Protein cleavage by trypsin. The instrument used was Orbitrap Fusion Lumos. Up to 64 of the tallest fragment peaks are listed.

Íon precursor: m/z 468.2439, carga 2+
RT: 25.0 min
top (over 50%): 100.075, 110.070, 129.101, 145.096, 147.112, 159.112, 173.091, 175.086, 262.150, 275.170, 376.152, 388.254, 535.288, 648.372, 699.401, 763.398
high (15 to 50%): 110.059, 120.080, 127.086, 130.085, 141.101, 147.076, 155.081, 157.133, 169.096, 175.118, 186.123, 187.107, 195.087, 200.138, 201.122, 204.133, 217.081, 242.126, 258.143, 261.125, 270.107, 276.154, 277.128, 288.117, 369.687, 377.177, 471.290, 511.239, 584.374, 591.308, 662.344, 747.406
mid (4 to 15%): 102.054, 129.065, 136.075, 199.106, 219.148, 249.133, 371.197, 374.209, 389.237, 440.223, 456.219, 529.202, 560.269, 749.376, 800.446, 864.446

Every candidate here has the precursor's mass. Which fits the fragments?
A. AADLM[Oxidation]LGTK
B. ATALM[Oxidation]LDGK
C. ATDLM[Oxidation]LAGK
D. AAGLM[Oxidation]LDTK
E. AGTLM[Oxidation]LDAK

C

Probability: 0.99
Matched peaks: 129.10 (y(1)-H2O) | 130.09 (y(1)-NH3) | 145.10 (a(2)) | 147.11 (y(1)) | 155.08 (b(2)-H2O) | 173.09 (b(2)) | 186.12 (y(2)-H2O) | 187.11 (y(2)-NH3) | 204.13 (y(2)) | 258.14 (y(3)-NH3) | 270.11 (b(3)-H2O) | 275.17 (y(3)) | 288.12 (b(3)) | 374.21 (LM[Oxidation]L internal) | 376.15 (DLM[Oxidation] internal) | 388.25 (y(4)) | 471.29 (y(5)-CH4SO) | 535.29 (y(5)) | 584.37 (y(6)-CH4SO) | 648.37 (y(6)) | 699.40 (y(7)-CH4SO) | 763.40 (y(7)) | 800.45 (y(8)-CH4SO) | 864.45 (y(8))